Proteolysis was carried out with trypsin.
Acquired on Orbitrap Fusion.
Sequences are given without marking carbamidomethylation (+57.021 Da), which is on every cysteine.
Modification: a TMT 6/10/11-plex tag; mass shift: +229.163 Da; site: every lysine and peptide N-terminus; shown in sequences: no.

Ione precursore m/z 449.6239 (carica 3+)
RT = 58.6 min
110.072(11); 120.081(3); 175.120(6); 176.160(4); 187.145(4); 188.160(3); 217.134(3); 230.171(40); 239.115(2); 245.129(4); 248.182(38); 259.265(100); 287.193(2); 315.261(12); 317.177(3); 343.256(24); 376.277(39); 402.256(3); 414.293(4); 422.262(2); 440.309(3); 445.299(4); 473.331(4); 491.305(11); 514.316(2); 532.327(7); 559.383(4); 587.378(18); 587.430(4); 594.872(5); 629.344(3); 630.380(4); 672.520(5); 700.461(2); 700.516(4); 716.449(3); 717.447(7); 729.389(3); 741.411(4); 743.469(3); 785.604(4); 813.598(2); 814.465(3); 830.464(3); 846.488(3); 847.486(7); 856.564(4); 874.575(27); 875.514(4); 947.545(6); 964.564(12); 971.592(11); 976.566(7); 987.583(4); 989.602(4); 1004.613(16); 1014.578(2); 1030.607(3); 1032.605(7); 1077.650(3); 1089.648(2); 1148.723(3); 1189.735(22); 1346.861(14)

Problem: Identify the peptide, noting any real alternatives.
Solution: IPFIRN(+0.98)K
Match probability: 0.99
Other contenders: none close

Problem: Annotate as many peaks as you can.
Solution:
tag ion: 230.171
y1: 376.277
b1: 343.256
b3: 587.378
y6: 1004.613
prec: 1346.861
a1: 315.261
b6: 971.592
y2: 491.305
y6-NH3: 987.583
y3-NH3: 630.380
a3: 559.383
b5: 856.564
internal PFIRN(+0.98): 629.344
b2: 440.309
y4-NH3: 743.469
immonium F: 120.081
b4: 700.461
internal PFIR: 514.316

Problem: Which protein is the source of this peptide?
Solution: Uncharacterized protein YqgO (yqgO, P54492), residues 45 to 51.

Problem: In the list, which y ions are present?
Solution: y1, y2 and y6.

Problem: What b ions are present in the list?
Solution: b1, b2, b3, b4, b5 and b6.